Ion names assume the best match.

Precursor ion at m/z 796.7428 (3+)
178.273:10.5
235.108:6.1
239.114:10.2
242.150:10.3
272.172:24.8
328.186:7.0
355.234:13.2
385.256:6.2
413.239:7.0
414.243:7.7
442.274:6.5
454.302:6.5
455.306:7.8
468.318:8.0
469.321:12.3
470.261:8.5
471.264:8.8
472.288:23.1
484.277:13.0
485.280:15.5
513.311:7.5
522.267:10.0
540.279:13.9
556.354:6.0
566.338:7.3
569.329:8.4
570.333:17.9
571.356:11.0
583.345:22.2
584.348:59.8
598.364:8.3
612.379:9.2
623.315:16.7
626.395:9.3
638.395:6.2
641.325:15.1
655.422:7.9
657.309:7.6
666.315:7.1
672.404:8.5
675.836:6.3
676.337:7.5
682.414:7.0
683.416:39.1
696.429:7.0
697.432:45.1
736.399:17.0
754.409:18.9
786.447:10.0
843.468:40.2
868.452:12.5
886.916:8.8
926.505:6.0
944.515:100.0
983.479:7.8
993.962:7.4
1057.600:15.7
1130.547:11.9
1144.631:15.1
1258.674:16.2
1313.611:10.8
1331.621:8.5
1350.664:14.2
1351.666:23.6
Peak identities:
m/z 272.17: y2 +PR
m/z 385.26: y3 +L
m/z 472.29: y4 +S
m/z 571.36: y5 +V
m/z 672.40: y6 +T
m/z 786.45: y7 +N
m/z 843.47: y8 +G
m/z 944.52: y9 +T
m/z 1057.60: y10 +I
m/z 1144.63: y11 +S
m/z 1258.67: y12 +N
m/z 239.11: b2 +HT
m/z 540.28: b5 +TSI
m/z 641.33: b6 +T
m/z 754.41: b7 +I
m/z 868.45: b8 +N
m/z 983.48: b9 +N[+0.9840]
m/z 1130.55: b10 +F
m/z 1331.62: b12 +NS
m/z 666.32: b12^2+
m/z 926.51: y9-H2O
m/z 522.27: b5-H2O
m/z 623.32: b6-H2O
m/z 736.40: b7-H2O
m/z 1313.61: b12-H2O
m/z 657.31: b12-H2O^2+
Best candidate: HTTSITINN[+0.9840]FNSITGNTVSLPR
Confidence in the match: 0.95
Modified residues: deamidation on N9 | Elemental formula: C102H166N30O36 | Mass error: -0.6 ppm | Share of listed intensity explained: 48% | Bond coverage: 17 of 21 | Organism: Saccharomyces cerevisiae

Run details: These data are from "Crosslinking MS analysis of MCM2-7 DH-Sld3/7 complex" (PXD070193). The sample was sourced from Saccharomyces cerevisiae. Peptides were generated by digestion with trypsin. The instrument used was Orbitrap Fusion Lumos.